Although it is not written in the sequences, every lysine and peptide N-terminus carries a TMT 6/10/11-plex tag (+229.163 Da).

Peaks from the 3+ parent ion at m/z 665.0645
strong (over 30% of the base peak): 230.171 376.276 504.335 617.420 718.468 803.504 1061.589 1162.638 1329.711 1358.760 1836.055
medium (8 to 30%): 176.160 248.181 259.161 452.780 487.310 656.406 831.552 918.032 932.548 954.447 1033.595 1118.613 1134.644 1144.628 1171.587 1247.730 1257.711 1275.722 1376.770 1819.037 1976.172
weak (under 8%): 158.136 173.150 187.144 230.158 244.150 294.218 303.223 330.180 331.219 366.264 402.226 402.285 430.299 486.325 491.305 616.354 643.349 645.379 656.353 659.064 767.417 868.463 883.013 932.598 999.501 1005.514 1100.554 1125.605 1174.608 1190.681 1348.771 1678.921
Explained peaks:
376.276,y1 +K
504.335,y2 +Q
617.420,y3 +L
718.468,y4 +T
831.552,y5 +L
932.598,y6 +T
1190.681,y8 +EE
294.218,b1++ +K
803.504,b3 +TD
932.548,b4 +E
1061.589,b5 +E
1162.638,b6 +T
1275.722,b7 +L
1376.770,b8 +T
486.325,y2-H2O
487.310,y2-NH3
1144.628,b6-H2O
1257.711,b7-H2O
1358.760,b8-H2O
1033.595,a5
1134.644,a6
1247.730,a7
1348.771,a8
659.064,precursor-H2O+++
230.171,cleaved tag
Assignment: KTDEETLTLQK (confidence 99%)
PTMs: only the fixed ones; Formula: C79[13C]12H156N17[15N]3O28; Monoisotopic mass: 1992.1712 Da; Mass error: +0.3 ppm; Explained intensity: 62%; Cleavages seen: 9 of 10; Taxon: Canis lupus; Neutral mass: 1992.172 Da; Residues the ladder does not order: T2-D3

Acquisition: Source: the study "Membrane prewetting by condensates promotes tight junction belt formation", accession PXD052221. The sample under study is from Canis lupus familiaris. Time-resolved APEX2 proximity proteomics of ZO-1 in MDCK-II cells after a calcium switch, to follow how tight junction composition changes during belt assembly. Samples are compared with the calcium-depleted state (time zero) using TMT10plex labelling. Experimental condition: strain: MDCK-II. Cleaved with trypsin. Measurements were performed with Orbitrap Fusion Lumos as the instrument.